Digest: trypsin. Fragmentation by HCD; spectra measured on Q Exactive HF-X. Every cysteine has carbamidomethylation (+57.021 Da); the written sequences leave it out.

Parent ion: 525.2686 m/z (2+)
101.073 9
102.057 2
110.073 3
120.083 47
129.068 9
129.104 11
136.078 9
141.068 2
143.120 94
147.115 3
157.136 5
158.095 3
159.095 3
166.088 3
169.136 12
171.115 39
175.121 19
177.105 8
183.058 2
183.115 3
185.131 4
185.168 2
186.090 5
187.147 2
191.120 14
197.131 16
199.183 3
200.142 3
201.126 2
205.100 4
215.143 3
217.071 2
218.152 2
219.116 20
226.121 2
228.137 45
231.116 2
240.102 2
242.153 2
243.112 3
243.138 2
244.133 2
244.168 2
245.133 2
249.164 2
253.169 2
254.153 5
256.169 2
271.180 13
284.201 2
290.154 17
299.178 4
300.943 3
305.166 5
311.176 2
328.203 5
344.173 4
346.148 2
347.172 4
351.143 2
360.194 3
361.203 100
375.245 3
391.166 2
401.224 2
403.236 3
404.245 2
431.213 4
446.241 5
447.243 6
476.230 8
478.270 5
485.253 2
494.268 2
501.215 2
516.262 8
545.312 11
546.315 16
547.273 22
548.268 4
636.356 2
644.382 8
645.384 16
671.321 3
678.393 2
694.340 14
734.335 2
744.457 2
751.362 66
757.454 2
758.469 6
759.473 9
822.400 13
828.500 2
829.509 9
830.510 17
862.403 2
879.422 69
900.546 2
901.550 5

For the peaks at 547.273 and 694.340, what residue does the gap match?
Observed 147.067, residue mass 147.068, matched to phenylalanine (F).

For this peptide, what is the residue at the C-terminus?
Arginine, written R.

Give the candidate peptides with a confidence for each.
GLGAGFADWR (very high, 99%)

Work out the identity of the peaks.
175.121 y1, 361.203 y2, 476.230 y3, 547.273 y4, 694.340 y5, 751.362 y6, 822.400 y7, 879.422 y8, 171.115 b2, 228.137 b3, 299.178 b4, 158.095 y1-NH3, 344.173 y2-NH3, 734.335 y6-NH3, 862.403 y8-NH3, 431.213 y8-H2O(2+), 485.253 b6-H2O, 671.321 b8-H2O, 143.120 a2, 200.142 a3, 271.180 a4, 516.262 prec-H2O(2+), 101.073 GA-CO internal, 129.068 GA internal, 177.105 GF-CO internal, 186.090 GAG internal, 205.100 GF internal, 242.153 LGA internal, 391.166 GFAD internal, 120.083 F immonium, 159.095 W immonium
Another precursor seems to contribute: FAALVVVGDR, charge 2, m/z 523.81; its peaks: 219.116 b2, 290.154 b3, 347.172 y3, 403.236 b4, 446.241 y4, 545.312 y5, 644.382 y6, 828.500 y8